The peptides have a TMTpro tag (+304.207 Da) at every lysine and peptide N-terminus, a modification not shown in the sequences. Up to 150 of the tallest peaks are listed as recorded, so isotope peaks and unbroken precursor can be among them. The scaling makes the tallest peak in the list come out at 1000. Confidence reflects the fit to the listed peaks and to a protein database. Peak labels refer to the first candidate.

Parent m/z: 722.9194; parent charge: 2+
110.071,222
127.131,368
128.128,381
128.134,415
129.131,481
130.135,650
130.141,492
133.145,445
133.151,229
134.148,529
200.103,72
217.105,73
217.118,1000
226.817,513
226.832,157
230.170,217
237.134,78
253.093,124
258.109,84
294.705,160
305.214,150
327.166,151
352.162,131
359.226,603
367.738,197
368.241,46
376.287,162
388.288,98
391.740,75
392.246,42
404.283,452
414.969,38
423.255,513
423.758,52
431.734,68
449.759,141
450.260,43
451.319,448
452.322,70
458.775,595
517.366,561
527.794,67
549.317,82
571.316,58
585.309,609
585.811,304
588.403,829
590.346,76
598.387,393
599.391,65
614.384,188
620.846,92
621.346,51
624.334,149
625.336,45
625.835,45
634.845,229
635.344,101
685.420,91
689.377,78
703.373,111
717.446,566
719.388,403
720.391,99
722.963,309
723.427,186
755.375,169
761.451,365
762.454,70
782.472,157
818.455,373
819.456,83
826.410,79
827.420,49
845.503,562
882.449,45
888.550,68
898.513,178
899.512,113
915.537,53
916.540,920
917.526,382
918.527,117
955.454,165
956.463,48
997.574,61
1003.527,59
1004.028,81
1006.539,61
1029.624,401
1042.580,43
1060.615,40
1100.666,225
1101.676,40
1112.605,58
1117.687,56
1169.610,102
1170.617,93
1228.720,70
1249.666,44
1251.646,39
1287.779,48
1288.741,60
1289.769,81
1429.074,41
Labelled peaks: 127.131 reporter | 128.128 reporter | 128.134 reporter | 129.131 reporter | 130.135 reporter | 130.141 reporter | 133.145 reporter | 133.151 reporter | 134.148 reporter | 217.118 y2 | 305.214 tag ion | 327.166 y3-H2O | 376.287 a1 | 404.283 b1 | 517.366 b2 | 588.403 b3 | 717.446 b4 | 845.503 b5 | 888.550 a6 | 916.540 b6 | 1029.624 b7 | 1100.666 b8 | 1101.676 b8 M+1 | 1228.720 b9
Potential peptides:
1. VLAEQALAQPT (firm)
Modifications: only the fixed ones
Error: -1.1 ppm
Cleavages seen: 9 of 10
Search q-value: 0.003
Observed mass: 1443.824 Da
Specificity: one end was not made by the enzyme
Order not shown by the fragments: P10-T11

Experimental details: The protease used was trypsin. Spectra from Orbitrap Fusion Lumos.